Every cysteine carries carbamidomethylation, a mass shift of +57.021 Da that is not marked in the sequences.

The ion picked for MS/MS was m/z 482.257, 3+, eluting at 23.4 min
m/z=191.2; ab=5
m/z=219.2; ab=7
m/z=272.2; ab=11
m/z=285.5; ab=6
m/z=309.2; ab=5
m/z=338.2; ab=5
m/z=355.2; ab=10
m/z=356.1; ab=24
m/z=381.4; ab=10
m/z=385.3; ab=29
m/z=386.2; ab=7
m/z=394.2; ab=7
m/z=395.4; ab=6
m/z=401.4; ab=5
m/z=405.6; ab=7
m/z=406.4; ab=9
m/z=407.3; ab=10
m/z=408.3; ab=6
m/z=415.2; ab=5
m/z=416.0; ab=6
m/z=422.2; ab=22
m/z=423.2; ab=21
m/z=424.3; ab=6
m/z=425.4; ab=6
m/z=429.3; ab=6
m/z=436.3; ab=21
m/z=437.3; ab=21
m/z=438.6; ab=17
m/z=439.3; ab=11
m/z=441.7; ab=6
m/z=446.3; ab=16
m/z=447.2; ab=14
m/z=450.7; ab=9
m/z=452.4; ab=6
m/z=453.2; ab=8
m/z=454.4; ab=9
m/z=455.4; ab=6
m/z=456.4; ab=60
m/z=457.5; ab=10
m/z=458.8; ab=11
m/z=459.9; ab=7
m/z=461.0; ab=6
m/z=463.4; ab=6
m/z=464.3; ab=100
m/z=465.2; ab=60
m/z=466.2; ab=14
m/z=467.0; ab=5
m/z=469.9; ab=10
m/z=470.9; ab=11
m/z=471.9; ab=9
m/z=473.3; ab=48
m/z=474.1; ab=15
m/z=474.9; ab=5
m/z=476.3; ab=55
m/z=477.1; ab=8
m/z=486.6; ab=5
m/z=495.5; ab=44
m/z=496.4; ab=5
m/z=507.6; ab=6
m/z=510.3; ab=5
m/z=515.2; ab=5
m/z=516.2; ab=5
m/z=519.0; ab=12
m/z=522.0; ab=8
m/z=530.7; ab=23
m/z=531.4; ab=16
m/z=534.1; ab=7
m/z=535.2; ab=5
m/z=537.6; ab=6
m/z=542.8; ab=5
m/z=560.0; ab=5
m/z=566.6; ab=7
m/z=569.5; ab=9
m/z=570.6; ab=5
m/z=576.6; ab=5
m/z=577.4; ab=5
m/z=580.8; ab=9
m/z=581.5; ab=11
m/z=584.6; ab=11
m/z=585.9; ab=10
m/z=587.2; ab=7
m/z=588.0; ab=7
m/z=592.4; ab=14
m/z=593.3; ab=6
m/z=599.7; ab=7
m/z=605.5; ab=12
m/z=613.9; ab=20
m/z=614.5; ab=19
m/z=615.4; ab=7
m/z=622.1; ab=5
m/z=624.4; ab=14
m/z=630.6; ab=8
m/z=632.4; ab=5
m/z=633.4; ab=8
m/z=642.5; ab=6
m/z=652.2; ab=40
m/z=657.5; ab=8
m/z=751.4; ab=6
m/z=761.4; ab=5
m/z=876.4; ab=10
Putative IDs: {"AFGRAEEDLALPR": 0.99}
PTMs: none
Share of listed intensity explained: 27%
Backbone bonds with an ion: 8 of 12
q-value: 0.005
Source protein: Bifunctional epoxide hydrolase 2 (EPHX2, F7C407)
Location: 22-34
Organism: Equus caballus
Measured neutral mass: 1443.749 Da
Fragment ions: y2 (272.2); y3 (385.3); y4 (456.4); y5 (569.5); y7²⁺ (407.3); y11²⁺ (613.9); y12³⁺ (458.8); b2 (219.2); b6 (632.4); b7 (761.4); b7²⁺ (381.4); b8 (876.4); b8²⁺ (438.6); b9²⁺ (495.5); b10²⁺ (530.7); precursor-H2O³⁺ (476.3); y3+i (386.2); y4+i (457.5)

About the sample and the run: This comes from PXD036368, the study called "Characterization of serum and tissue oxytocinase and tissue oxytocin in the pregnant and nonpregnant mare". Material from Equus caballus was analysed. The study characterizes oxytocinase (LNPEP) and oxytocin (OXT) in mares across reproductive states and tissues. For LC-MS/MS, SDS-PAGE gel bands at the expected molecular weights of LNPEP (about 115-150 kDa) and OXT (about 10-17 kDa) were excised from equine tissue extracts to confirm protein identity. Protease used: trypsin. Note that the instrument was Orbitrap Fusion. Fragments were measured at unit resolution, so match them within 0.5 m/z.